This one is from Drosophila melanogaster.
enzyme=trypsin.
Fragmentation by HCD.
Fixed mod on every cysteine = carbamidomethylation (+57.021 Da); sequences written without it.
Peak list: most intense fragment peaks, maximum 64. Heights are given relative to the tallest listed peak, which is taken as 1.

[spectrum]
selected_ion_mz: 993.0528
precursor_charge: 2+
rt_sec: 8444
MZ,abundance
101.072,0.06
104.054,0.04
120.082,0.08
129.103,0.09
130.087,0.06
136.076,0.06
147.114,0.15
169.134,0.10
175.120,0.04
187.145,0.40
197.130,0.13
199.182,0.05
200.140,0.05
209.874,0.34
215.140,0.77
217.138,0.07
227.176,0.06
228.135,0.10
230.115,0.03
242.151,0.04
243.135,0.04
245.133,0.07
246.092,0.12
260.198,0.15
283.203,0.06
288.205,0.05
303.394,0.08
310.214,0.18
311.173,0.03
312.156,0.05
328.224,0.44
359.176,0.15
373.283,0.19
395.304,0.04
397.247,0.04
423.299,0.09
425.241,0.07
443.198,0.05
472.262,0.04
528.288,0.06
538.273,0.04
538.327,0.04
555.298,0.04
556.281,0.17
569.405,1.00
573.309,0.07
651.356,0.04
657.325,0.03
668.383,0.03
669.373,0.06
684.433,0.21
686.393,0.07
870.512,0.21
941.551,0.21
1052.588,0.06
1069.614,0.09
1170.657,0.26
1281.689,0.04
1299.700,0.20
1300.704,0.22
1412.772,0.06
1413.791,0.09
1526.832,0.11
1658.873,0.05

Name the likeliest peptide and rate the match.
TLLMNLETQAWDPVLLK
Confidence: 90%
Other candidates: none found

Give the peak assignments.
y5 (569.41); b2 (215.14); b3 (328.22); a2 (187.15); y10 (1170.66); y11 isotope (1300.70); y6 (684.43); y8 (941.55); y7 (870.51); y11 (1299.70); y3 (373.28); b3-H2O (310.21); b5-NH3 (556.28); y2 (260.20); LMN internal (359.18); y1 (147.11); b2-H2O (197.13); MN internal (246.09); y13 (1526.83); NL internal (228.14); PVLL internal (423.30); y9 (1069.61); y1-H2O (129.10); DPVL internal (425.24); LM internal (245.13); b5 (573.31); b6 (686.39); LM-CO internal (217.14); y12 (1412.77); b6-NH3 (669.37); y9-NH3 (1052.59); LL internal (227.18); y1-NH3 (130.09); imm(Q) (101.07); LL-CO internal (199.18); DPV internal (312.16); NL-CO internal (200.14); imm(M) (104.05); y11-H2O (1281.69); b5-H2O (555.30); LLMN internal (472.26); LE internal (243.14); b6-H2O (668.38); TQ internal (230.12)

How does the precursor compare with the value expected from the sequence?
Since the calculated m/z is 993.0424, the error works out to +10.4 ppm.

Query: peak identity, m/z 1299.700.
The ion at m/z 1299.700 is y11, corresponding to the last 11 residues (ETQAWDPVLLK), charge 1+.

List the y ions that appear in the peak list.
y1, y2, y3, y5, y6, y7, y8, y9, y10, y11, y12 and y13.